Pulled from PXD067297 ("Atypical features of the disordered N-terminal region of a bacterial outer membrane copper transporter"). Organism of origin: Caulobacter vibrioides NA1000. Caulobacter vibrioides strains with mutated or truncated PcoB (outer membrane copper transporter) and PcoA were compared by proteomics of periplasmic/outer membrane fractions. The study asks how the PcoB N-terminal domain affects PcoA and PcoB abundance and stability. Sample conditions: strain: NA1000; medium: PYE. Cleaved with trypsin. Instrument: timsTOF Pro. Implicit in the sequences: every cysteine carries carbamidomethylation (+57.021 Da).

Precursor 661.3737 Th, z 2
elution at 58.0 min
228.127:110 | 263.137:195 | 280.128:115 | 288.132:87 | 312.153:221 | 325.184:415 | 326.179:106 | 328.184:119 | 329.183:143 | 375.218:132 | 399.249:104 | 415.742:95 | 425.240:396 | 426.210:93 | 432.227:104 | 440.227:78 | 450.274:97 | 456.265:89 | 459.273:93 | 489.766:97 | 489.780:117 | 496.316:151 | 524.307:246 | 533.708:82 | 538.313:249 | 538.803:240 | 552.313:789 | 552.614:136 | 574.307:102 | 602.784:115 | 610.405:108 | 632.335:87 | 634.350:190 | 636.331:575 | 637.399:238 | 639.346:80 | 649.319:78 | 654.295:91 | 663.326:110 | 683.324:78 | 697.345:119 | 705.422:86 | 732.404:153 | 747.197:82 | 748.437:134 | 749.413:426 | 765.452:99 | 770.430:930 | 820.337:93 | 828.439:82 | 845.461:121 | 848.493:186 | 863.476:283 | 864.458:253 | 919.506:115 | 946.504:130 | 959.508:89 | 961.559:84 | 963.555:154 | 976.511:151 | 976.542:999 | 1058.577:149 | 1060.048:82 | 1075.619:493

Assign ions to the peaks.
PVD internal 312.153, b3 325.184, y3-H2O 328.184, PVDL internal 425.240, y4 459.273, PVDLV internal 524.307, b5 552.313, y5 574.307, b6-NH3 632.335, PLNPVD internal 636.331, b7 748.437, y7 770.430, b8-H2O 845.461, b8 863.476, b9-NH3 959.508, b9 976.542, b10-NH3 1058.577, b10 1075.619

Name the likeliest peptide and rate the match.
INPLNPVDLVID (confidence 0.99)

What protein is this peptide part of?
Aconitate hydratase (acnA, A0A0H3CE29), residues 119 to 130.

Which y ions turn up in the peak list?
y4, y5 and y7.